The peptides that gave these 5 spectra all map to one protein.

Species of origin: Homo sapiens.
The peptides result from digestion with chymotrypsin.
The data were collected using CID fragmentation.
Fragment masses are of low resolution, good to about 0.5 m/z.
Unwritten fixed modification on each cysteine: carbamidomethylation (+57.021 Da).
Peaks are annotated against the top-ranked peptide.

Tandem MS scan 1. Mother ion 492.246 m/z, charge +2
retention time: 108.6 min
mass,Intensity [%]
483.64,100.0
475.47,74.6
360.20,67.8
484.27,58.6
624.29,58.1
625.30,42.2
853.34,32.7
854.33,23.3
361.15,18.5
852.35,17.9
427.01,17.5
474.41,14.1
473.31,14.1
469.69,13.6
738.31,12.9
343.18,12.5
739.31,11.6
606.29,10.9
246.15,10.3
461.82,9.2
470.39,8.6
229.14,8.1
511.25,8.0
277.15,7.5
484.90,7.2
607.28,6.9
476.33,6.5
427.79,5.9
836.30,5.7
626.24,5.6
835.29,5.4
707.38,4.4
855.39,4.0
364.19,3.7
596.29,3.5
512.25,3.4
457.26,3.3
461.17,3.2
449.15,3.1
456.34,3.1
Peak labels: y2 (246.15); y3 (360.20); y4 (473.31); y6 (707.38); y7 (836.30); b2 (277.15); b3 (364.19); b4 (511.25); b5 (624.29); b6 (738.31); b7 (852.35); y2-17 (229.14); y3-17 (343.18); y4-17 (456.34); b5-18 (606.29); b7-17 (835.29); a5 (596.29); parent-18(2+) (483.64); y3 iso1 (361.15); b4 iso1 (512.25)
Top candidate: FESFINNL [0.99]

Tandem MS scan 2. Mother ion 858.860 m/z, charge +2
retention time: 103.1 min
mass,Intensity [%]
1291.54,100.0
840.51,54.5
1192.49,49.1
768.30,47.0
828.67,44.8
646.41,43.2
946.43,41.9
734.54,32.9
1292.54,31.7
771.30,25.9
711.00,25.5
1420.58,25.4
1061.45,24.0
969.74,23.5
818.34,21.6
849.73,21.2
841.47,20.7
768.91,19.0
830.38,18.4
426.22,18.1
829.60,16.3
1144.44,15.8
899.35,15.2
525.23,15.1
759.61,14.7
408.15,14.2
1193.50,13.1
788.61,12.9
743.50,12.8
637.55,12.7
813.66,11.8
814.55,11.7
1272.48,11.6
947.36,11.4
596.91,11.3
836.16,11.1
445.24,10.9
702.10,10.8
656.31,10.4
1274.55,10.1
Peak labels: y3 (426.22); y4 (525.23); y5 (656.31); y6 (771.30); y7 (899.35); y9 (1144.44); y10 (1272.48); b4 (445.24); b7 (818.34); b8 (946.43); b9 (1061.45); b10 (1192.49); b10(2+) (596.91); b11 (1291.54); b11(2+) (646.41); b12 (1420.58); b12(2+) (711.00); b13(2+) (768.30); y3-18 (408.15); b11-17 (1274.55); parent-18(2+) (849.73); b8 iso1 (947.36); b10 iso1 (1193.50); b11 iso1 (1292.54)
Top candidate: DSELKNMQDMVEDY [0.99]

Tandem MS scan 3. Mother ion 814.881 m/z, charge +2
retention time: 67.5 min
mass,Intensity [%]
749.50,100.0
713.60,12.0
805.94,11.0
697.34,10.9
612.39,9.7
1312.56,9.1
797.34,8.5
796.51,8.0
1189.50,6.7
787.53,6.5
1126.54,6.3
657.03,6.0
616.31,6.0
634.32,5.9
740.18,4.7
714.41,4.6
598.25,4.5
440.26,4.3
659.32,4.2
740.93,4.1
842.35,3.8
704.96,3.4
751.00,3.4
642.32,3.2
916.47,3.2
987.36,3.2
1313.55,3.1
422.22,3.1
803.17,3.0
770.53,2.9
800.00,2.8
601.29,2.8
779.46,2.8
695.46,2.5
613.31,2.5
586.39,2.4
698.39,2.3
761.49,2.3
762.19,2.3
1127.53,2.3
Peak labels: y6 (659.32); y7 (787.53); y8 (916.47); y11 (1189.50); b4 (440.26); b8 (842.35); b10 (1126.54); b12 (1312.56); b14(2+) (749.50); b4-18 (422.22); parent-18(2+) (805.94); b10 iso1 (1127.53); b12 iso1 (1313.55)
Top candidate: [-17.0265]-QQSISDAEQRGENAL [0.99]

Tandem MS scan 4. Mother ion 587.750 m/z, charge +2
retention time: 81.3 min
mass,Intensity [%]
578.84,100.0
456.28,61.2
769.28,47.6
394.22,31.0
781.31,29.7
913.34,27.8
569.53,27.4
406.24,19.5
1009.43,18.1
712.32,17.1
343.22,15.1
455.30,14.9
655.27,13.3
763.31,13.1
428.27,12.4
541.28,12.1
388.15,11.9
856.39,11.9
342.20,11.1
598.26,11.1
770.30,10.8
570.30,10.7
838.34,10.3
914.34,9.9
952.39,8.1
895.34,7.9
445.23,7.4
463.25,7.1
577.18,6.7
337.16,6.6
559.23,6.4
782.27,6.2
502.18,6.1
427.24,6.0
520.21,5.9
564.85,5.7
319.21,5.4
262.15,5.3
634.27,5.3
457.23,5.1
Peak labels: y4 (337.16); y5 (394.22); y6 (541.28); y7 (598.26); y8 (655.27); y9 (712.32); y10 (769.28); y11 (856.39); y12 (913.34); b5 (406.24); b6 (463.25); b7 (520.21); b8 (577.18); b9 (634.27); b10 (781.31); b11 (838.34); b13 (952.39); b14 (1009.43); b5-18 (388.15); b6-18 (445.23); b7-18 (502.18); b8-18 (559.23); b10-18 (763.31); parent-18(2+) (578.84); y10 iso1 (770.30); b10 iso1 (782.27); y12 iso1 (914.34)
Top candidate: GGFGSGGGGFGGGGF [0.90]; or GGGSFGGGGFGGGGF [0.10]
The evidence is split between these peptides.

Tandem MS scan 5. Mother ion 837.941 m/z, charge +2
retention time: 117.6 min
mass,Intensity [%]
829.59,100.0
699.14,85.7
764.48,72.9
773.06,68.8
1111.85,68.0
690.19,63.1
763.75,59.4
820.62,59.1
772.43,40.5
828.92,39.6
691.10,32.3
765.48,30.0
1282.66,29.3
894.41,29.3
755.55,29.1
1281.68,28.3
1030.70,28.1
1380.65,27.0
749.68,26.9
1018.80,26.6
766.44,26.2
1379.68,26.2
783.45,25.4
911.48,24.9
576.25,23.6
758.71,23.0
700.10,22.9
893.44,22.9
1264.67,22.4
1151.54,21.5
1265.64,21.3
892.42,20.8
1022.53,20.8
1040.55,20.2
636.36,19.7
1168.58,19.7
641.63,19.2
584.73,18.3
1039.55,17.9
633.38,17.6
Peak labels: y5 (636.36); y6 (764.48); y7 (892.42); b7 (783.45); b8 (911.48); b9 (1039.55); b10 (1168.58); b11 (1281.68); b11(2+) (641.63); b12(2+) (699.14); b13(2+) (772.43); b8-18 (893.44); b8-17 (894.41); b9-17 (1022.53); b10-17 (1151.54); b11-17 (1264.67); b12-17 (1379.68); parent-18(2+) (828.92); y6 iso1 (765.48); b11-17 iso1 (1265.64); b12-17 iso1 (1380.65)
Top candidate: QAKLDNLQQEIDFL [0.99]

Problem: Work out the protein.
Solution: Keratin, type II cytoskeletal 1 (KRT1, P04264).

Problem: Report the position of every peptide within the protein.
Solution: GGFGSGGGGFGGGGF (120-134), FESFINNL (231-238), DSELKNMQDMVEDY (253-266), QAKLDNLQQEIDFL (302-315), QQSISDAEQRGENAL (423-437).

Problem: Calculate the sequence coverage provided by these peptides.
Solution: Of 644 residues, they cover 66 (10%).